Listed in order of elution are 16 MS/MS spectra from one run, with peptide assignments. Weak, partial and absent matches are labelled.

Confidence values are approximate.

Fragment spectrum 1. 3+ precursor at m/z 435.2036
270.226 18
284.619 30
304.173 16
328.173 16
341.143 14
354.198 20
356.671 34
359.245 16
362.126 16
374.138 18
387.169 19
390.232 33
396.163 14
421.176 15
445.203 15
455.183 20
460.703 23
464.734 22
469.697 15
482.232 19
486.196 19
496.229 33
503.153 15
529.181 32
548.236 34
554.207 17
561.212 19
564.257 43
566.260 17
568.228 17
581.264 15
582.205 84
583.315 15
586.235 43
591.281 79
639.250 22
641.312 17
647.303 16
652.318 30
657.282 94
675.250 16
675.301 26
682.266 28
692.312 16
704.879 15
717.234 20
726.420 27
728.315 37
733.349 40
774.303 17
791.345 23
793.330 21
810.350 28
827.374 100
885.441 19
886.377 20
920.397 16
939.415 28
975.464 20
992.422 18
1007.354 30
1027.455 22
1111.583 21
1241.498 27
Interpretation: YLAEVAAGDDKK with an aluminium ion in place of three protons (+23.958 Da) (unlocalised)
Reliability: fairly high, 90%
Species: Homo sapiens
Labelled peaks: y5-H2O++ at 284.619, y3+ at 390.232, y5-H2O+ at 568.228, y5+ at 586.235, y6+ at 657.282, y7+ at 728.315, y8-NH3+ at 810.350, y8+ at 827.374, y10+ at 1027.455

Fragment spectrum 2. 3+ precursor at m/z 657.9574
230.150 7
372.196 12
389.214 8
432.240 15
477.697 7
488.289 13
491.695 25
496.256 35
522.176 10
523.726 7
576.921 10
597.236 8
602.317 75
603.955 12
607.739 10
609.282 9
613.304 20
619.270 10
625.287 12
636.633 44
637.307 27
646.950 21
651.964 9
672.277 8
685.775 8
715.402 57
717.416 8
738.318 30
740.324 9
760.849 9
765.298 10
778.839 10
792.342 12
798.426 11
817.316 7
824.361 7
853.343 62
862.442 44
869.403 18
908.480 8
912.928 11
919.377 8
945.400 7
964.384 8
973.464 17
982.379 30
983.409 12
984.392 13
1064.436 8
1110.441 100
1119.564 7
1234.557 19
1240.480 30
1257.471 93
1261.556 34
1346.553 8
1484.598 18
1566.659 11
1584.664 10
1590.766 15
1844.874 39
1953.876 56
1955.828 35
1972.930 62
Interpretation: MSM[Dioxidation]KEVDEQM[Oxidation]LNVQNK
Reliability: low, 60%
Other possibilities: M[Dioxidation]SMKEVDEQM[Oxidation]LNVQNK, very low, 30%
Too few site-determining ions to place the modification firmly.
Labelled peaks for the first candidate: y3+ at 389.214, y4+ at 488.289, b8++ at 491.695, y5+ at 602.317, y10-NH3++ at 609.282, precursor-CH4SO+++ at 636.633, precursor-H2O+++ at 651.964, b11++ at 685.775, y6+ at 715.402, b6+ at 738.318, b13++ at 792.342, b7+ at 853.343, y7+ at 862.442, b8-H2O+ at 964.384, y8-NH3+ at 973.464, b8+ at 982.379, b9+ at 1110.441, y9+ at 1119.564, y10+ at 1234.557, b10+ at 1257.471, b12+ at 1484.598, b13-NH3+ at 1566.659, y13+ at 1590.766

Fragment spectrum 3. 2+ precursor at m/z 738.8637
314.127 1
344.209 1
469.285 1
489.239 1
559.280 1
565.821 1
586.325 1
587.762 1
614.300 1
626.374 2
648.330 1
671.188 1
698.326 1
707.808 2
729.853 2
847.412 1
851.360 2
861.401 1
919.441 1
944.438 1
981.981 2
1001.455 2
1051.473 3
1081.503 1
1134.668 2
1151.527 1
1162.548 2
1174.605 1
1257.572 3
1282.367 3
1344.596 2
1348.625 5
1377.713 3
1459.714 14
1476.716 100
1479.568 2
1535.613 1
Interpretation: KPTVSIM[Dioxidation]EPGETR
Reliability: low, 40%
Labelled peaks: y5+ at 559.280, precursor-H2O++ at 729.853, y7+ at 851.360, y9+ at 1051.473, y12+ at 1348.625

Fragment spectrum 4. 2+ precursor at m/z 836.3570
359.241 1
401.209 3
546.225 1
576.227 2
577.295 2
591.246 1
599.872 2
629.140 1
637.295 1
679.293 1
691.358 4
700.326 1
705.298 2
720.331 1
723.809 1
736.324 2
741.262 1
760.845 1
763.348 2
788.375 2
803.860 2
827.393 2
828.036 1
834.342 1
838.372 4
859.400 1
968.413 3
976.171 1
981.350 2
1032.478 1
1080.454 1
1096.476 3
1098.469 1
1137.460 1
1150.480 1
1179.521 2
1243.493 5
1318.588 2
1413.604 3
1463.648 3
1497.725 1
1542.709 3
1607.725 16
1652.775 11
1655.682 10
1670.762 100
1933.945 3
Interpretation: SGGGGLM[Dioxidation]EEMNAM[Oxidation]LAR
Reliability: very low, 35%
Labelled peaks: y3+ at 359.241, y6+ at 691.358, b10+ at 981.350, y9+ at 1080.454, y10+ at 1243.493, y12+ at 1413.604, y14-CH4SO+ at 1463.648

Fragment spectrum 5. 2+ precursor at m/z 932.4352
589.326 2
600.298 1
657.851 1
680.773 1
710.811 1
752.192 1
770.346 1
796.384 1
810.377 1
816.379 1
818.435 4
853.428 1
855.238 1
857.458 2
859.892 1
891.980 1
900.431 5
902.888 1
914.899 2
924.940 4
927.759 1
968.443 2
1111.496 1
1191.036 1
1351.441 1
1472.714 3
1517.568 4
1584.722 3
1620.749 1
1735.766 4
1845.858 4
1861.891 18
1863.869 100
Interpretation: KDVDAAYM[Oxidation]NKVELEAK and an aluminium ion in place of three protons (+23.958 Da), position not fixed by the fragments
Reliability: low, 40%
Labelled peaks: b6+ at 600.298, y15-NH3++ at 859.892, y14+ at 1620.749, y15+ at 1735.766, precursor+ at 1863.869

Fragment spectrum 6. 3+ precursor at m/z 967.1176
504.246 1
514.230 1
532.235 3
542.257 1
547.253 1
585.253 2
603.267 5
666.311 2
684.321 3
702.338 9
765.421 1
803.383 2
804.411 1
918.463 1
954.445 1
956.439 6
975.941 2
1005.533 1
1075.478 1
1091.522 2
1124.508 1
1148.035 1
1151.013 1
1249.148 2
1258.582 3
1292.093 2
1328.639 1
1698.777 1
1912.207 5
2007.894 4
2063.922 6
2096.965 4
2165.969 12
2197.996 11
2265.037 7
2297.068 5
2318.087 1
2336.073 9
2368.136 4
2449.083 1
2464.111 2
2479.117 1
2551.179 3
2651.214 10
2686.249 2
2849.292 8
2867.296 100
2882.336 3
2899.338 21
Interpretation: unknown

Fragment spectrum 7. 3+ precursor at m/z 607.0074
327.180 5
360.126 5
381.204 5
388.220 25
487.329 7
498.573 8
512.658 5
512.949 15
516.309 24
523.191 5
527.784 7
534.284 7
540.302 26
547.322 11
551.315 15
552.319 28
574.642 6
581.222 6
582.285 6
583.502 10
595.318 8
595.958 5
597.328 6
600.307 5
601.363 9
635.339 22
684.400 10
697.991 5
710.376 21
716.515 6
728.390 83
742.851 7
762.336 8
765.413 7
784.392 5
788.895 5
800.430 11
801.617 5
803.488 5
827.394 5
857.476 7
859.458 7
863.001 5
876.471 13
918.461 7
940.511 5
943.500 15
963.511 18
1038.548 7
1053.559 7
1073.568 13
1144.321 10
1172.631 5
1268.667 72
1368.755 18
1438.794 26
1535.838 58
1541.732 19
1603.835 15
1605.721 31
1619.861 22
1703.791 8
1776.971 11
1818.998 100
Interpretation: SLT[Dehydrated]PAVPVESKPDKPSGK
Reliability: very low, 20%
Other possibilities: S[Dehydrated]LTPAVPVESKPDKPSGK, very low, 15%
Too few site-determining ions to place the modification firmly.
Labelled peaks for the first candidate: b4+ at 381.204, y4+ at 388.220, y5+ at 516.309, y10-H2O++ at 527.784, b6+ at 551.315, internal PDKPSG at 582.285, y7-H2O+ at 710.376, y7+ at 728.390, y17-H2O++ at 857.476, b9+ at 876.471, y9+ at 943.500, b10+ at 963.511, y12+ at 1268.667, y14+ at 1438.794, y15+ at 1535.838, precursor+ at 1818.998

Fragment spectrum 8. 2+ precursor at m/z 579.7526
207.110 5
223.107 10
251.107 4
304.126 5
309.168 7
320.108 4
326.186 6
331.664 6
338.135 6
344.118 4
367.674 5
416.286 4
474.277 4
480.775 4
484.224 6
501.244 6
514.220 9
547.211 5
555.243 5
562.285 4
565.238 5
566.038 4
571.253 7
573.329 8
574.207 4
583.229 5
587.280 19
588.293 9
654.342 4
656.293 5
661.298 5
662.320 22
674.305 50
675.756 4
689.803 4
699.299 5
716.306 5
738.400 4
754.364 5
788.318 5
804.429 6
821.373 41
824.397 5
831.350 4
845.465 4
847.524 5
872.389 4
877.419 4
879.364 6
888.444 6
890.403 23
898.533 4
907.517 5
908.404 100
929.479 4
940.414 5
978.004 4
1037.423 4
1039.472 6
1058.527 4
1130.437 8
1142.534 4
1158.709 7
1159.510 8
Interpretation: SYSFSSSSIGH
Reliability: high, 99%
Precursor error: -7.1 ppm
Species: Homo sapiens
Labelled peaks: a2+ at 223.107, b2+ at 251.107, y3+ at 326.186, b3+ at 338.135, precursor-NH3++ at 571.253, y6+ at 587.280, y7-H2O+ at 656.293, y7+ at 674.305, y8+ at 821.373, y9-H2O+ at 890.403, y9+ at 908.404

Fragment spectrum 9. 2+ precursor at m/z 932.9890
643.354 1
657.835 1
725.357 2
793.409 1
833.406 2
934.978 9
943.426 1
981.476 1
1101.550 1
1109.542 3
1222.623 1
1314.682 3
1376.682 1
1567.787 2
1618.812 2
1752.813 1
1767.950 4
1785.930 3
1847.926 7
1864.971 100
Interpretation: TKWNLLQQQTTTTSSK
Reliability: fairly high, 90%
Precursor error: -3.0 ppm
Species: Homo sapiens
Labelled peaks: b5+ at 643.354, y7+ at 725.357, y9+ at 981.476, y10+ at 1109.542, y11+ at 1222.623, y14-NH3+ at 1618.812, precursor+ at 1864.971

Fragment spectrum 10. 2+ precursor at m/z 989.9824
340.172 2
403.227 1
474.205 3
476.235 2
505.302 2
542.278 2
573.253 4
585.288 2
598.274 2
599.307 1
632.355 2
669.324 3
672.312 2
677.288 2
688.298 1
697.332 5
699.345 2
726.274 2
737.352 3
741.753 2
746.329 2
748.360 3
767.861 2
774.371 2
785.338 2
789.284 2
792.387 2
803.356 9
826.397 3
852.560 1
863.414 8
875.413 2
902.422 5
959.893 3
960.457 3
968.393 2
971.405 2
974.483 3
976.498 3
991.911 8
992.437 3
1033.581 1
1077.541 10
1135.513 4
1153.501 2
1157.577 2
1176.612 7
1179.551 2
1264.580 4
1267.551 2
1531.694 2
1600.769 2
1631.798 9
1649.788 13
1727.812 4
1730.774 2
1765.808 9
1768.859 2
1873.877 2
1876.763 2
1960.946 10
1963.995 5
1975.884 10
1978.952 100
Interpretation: LTDPTGW[Dioxidation]VTIDENTGSIK
Reliability: low, 40%
Labelled peaks: y5+ at 505.302, b6+ at 585.288, y14-H2O++ at 767.861, b7-H2O+ at 785.338, b7+ at 803.356, y8+ at 863.414, b8+ at 902.422, y9+ at 976.498, y10+ at 1077.541, y11+ at 1176.612, y15-H2O+ at 1631.798, y15+ at 1649.788, precursor+ at 1978.952

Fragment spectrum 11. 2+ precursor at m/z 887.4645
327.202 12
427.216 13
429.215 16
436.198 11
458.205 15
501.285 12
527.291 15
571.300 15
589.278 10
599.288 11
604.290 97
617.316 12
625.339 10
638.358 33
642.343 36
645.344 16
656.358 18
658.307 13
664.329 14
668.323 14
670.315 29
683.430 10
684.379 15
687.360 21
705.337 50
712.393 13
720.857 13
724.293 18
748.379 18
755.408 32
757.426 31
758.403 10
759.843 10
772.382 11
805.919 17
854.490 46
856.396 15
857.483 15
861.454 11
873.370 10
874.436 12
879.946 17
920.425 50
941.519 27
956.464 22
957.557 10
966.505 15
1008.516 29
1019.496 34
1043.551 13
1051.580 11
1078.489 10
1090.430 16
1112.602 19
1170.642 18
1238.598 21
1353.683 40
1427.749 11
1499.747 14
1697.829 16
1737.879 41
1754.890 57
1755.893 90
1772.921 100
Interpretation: LAAAISEVVSQTPASTTQ
Reliability: fairly high, 90%
Precursor error: -0.7 ppm
Species: Homo sapiens
Labelled peaks: b4+ at 327.202, y4+ at 436.198, y6+ at 604.290, b7-H2O+ at 638.358, b7+ at 656.358, y7+ at 705.337, b9+ at 854.490, y9+ at 920.425, b10+ at 941.519, y10+ at 1019.496, b11-H2O+ at 1051.580, b12+ at 1170.642

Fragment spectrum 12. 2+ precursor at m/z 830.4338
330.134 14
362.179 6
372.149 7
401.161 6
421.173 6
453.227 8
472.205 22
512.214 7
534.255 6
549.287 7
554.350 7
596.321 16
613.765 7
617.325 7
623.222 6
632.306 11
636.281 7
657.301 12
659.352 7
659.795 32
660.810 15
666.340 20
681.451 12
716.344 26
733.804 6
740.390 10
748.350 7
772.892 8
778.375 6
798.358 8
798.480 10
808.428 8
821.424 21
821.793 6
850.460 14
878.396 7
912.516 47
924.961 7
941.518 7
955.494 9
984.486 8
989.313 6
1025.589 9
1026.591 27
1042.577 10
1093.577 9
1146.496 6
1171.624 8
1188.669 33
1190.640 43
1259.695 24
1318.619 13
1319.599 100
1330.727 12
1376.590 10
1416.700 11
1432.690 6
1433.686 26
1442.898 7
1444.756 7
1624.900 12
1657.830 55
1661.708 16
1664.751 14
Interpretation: DVDAAYLNKVELE[Dehydrated]AK
Reliability: very low, 15%
Other possibilities: DVDAAYLNKVE[Dehydrated]LEAK, very low, 10%
Too few site-determining ions to place the modification firmly.
Labelled peaks for the first candidate: b3+ at 330.134, b4+ at 401.161, internal DAAY at 421.173, b5+ at 472.205, b12++ at 666.340, b7+ at 748.350, y7+ at 798.480, precursor-H2O++ at 821.424, y8+ at 912.516, y9+ at 1025.589, y10-NH3+ at 1171.624, y10+ at 1188.669, y11+ at 1259.695, y12+ at 1330.727

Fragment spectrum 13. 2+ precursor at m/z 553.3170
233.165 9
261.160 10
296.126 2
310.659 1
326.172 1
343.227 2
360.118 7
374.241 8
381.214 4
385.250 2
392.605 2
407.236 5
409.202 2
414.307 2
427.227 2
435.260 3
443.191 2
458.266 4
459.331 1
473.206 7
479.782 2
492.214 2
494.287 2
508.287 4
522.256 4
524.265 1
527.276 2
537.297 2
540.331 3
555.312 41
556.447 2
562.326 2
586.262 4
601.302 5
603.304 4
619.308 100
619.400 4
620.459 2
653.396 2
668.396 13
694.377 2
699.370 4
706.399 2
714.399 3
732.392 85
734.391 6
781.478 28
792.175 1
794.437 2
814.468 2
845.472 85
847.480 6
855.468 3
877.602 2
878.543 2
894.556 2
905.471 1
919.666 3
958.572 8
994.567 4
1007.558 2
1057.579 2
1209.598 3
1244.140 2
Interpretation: no confident match

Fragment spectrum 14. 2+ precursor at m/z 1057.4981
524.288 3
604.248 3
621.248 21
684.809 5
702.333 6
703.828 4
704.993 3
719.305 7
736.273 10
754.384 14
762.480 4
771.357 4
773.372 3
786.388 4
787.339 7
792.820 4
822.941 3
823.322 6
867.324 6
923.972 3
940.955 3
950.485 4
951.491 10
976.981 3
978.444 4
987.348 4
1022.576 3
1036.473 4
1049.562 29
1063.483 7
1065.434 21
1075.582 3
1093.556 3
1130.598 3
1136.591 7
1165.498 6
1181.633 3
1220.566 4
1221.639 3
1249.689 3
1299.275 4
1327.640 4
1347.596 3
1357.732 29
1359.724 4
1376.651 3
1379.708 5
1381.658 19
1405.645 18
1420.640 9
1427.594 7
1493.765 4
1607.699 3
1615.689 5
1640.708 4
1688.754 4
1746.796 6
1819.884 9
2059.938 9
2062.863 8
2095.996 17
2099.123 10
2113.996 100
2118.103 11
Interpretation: SFIKDYPVVSIEDPFDQD
Reliability: fairly high, 90%
Precursor error: -3.6 ppm
Species: Homo sapiens
Labelled peaks: y5+ at 621.248, y6+ at 736.273, b6+ at 754.384, b8+ at 950.485, b9+ at 1049.562, y9+ at 1065.434, b10+ at 1136.591, b11+ at 1249.689, b13+ at 1493.765, precursor+ at 2113.996

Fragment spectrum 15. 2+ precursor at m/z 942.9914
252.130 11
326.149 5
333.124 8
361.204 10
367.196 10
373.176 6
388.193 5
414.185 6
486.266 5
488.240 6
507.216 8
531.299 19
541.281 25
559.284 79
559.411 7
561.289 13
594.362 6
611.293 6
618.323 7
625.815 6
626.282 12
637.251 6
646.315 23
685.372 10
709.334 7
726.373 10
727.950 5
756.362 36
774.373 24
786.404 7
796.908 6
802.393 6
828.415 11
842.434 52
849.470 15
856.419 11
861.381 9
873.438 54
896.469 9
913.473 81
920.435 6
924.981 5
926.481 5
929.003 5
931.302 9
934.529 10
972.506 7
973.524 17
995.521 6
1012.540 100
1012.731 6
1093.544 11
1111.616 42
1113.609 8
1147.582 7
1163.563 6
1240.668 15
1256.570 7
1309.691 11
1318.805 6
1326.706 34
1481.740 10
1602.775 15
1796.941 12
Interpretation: not identified

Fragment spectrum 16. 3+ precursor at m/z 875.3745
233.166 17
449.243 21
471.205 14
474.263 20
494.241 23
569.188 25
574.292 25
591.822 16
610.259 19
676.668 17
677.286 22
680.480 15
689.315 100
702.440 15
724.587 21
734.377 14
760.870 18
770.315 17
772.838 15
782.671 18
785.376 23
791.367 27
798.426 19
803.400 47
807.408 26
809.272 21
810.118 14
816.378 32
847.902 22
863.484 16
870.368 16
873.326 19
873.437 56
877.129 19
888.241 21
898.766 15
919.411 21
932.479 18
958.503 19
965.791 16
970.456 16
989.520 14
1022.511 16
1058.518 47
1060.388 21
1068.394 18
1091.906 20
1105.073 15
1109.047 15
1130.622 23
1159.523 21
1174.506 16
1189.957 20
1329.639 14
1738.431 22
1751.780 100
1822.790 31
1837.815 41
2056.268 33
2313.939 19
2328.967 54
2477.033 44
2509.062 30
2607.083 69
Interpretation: unknown

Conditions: The sample was taken from Homo sapiens. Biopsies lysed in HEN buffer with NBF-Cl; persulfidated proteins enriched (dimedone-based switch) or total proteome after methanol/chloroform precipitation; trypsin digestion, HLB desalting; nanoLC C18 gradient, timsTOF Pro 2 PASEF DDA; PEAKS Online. Recorded for this sample: material: esophageal biopsy. The protease here was trypsin. MS instrument: timsTOF Pro 2.